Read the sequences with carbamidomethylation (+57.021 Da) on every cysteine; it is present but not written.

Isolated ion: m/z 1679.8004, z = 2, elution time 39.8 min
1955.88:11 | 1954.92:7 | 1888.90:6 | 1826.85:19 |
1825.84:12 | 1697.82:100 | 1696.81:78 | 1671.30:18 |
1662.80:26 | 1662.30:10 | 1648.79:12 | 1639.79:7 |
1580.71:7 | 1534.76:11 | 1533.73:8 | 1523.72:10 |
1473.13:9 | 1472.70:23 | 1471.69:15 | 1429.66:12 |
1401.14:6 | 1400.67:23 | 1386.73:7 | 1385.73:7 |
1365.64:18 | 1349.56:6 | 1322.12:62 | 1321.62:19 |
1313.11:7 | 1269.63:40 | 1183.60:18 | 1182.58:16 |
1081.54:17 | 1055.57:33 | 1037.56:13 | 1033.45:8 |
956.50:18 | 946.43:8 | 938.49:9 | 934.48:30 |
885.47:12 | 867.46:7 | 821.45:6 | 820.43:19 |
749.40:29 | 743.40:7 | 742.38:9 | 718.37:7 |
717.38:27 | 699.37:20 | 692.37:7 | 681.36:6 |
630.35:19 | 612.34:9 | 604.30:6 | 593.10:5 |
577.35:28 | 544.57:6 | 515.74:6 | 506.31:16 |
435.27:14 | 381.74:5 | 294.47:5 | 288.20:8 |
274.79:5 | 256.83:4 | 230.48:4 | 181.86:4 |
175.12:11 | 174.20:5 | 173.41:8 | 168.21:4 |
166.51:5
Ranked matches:
1. SLITSGASPAAVTTM(ox)EEPQAMSTFNAGDAAFLR | 99%
Molecular formula: C143H228N38O51S2
Precursor error: +0.2 ppm
Explained intensity: 69%
Cleavages seen: 23 of 32
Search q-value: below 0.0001
Protein: Putative ABC transporter-binding protein (FEAC_27220, A0A0D8FQH5)
Residues: 255-287
Taxon: Ferrimicrobium acidiphilum
Stretches of unproven order: S1-T4, S5-A7, P9-A10, T13-M15, P18-Q19
Ion assignments: 175.12 [y1], 288.20 [y2], 435.27 [y3], 506.31 [y4], 577.35 [y5], 612.34 [b7-H2O], 630.35 [b7], 692.37 [y6], 699.37 [b8-H2O], 717.38 [b8], 749.40 [y7], 820.43 [y8], 867.46 [b10-H2O], 885.47 [b10], 934.48 [y9], 938.49 [b11-H2O], 956.50 [b11], 1037.56 [b12-H2O], 1055.57 [b12], 1081.54 [y10], 1182.58 [y11], 1269.63 [y12], 1313.11 [y25-NH3 2+], 1321.62 [y25 2+], 1400.67 [y13], 1471.69 [y14], 1472.70 [y29 2+], 1533.73 [b16], 1662.80 [b17], 1671.30 [precursor-NH3 2+], 1696.81 [y16], 1697.82 [y16 isotope], 1825.84 [y17], 1826.85 [y17 isotope], 1954.92 [y18]

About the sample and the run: The sample analysed here came from Ferrimicrobium acidiphilum DSM 19497. Experimental condition: strain: DSM 19497; material: cells. Protease for the digest: trypsin. Which instrument and fragmentation? Orbitrap Fusion and HCD.